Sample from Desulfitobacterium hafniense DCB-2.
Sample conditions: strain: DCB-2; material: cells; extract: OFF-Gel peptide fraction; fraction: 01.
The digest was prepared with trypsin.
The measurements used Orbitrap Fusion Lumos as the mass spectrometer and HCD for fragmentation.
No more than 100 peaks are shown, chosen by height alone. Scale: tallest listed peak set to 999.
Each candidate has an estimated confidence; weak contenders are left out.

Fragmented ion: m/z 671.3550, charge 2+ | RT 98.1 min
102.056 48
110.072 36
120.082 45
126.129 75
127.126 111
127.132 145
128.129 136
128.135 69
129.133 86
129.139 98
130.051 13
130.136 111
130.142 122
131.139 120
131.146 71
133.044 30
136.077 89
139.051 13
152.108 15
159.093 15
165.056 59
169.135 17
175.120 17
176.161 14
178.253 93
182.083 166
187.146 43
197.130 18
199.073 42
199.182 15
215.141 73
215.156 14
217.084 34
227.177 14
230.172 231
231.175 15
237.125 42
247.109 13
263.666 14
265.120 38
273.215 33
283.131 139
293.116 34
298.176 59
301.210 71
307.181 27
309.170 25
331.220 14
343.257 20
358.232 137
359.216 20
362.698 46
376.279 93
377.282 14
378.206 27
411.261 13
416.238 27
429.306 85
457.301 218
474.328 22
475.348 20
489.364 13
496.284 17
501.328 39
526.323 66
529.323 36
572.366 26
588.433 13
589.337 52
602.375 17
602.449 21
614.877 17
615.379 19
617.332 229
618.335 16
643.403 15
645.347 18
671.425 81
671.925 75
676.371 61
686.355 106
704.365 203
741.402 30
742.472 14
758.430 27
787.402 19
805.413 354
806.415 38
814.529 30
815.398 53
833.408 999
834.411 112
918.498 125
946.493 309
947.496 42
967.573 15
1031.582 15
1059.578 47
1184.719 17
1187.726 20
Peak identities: Imm-E at 102.06; reporter at 126.13; reporter at 127.13; reporter at 127.13; reporter at 128.13; reporter at 128.14; reporter at 129.13; reporter at 129.14; reporter at 130.14; reporter at 130.14; reporter at 131.14; reporter at 131.15; Imm-C(cam) at 133.04; Imm-Y at 136.08; y1 at 182.08; int(LT-CO) at 187.15; int(LT-H2O) at 197.13; int(SE-H2O) at 199.07; int(LL-CO) at 199.18; int(LT) at 215.14; int(SE) at 217.08; int(LL) at 227.18; tag ion at 230.17; tag ion 13C at 231.18; y2-H2O at 265.12; a1 at 273.22; y2 at 283.13; b1 at 301.21; b2 at 358.23; y3-H2O at 378.21; a3 at 429.31; b3 at 457.30; a4 at 589.34; b4 at 617.33; b4 13C at 618.34; a5 at 676.37; b5-H2O at 686.36; b5 at 704.37; a6 at 805.41; a6 13C at 806.42; b6-H2O at 815.40; b6 at 833.41; b6 13C at 834.41; a7 at 918.50; b7 at 946.49; b7 13C at 947.50; a8 at 1031.58; b8 at 1059.58
Likeliest peptide: (tmt)-AGVC(cam)SELLTY - firm
Chemical formula: C56[13C]4H97N12[15N]O19S
Mass error: +7.9 ppm
Cleavages seen: 9 of 9
Protein: NADH dehydrogenase (Quinone) (Dhaf_1397, B8FNS8)
Protein's organism: Desulfitobacterium hafniense
Precursor neutral mass: 1340.695 Da
Specificity: one end was not made by the enzyme